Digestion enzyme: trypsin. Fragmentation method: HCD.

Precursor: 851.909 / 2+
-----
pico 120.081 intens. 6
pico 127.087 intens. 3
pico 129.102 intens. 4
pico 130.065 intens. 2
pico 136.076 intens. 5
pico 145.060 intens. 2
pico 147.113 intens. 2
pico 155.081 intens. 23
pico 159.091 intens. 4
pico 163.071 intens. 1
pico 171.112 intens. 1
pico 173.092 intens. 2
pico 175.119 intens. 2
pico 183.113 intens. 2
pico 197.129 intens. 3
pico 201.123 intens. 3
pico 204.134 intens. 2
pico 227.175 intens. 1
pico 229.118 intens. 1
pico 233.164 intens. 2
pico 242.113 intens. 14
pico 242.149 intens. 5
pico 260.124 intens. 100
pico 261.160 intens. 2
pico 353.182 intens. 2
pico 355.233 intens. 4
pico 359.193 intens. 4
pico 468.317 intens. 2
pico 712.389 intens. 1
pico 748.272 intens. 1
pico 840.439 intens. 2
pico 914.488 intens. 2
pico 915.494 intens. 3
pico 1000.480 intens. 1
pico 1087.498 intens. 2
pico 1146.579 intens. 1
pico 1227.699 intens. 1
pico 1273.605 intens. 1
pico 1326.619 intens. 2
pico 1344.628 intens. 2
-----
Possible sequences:
1. GALLLEDQC[Carbamidomethyl]SWAVPGS (confidence 99%)
Mods: carbamidomethylation on C9 | Molecular formula: C74H115N19O25S | Share of listed intensity explained: 80% | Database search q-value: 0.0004 | Measured neutral mass: 1701.803 Da | Cleavage: one end was not made by the enzyme | Order not shown by the fragments: G1-L3, E6-D7, G15-S16
Fragment ions: 127.087 = internal PG-CO | 145.060 = y2-H2O | 155.081 = internal PG | 159.091 = Imm-W | 163.071 = y2 | 171.112 = internal AV | 197.129 = internal VP | 227.175 = internal LL | 242.113 = y3-H2O | 242.149 = b3 | 260.124 = y3 | 355.233 = b4 | 359.193 = y4 | 468.317 = b5 | 712.389 = b7 | 840.439 = b8 | 1000.480 = b9 | 1087.498 = b10 | 1273.605 = b11 | 1326.619 = b12-H2O | 1344.628 = b12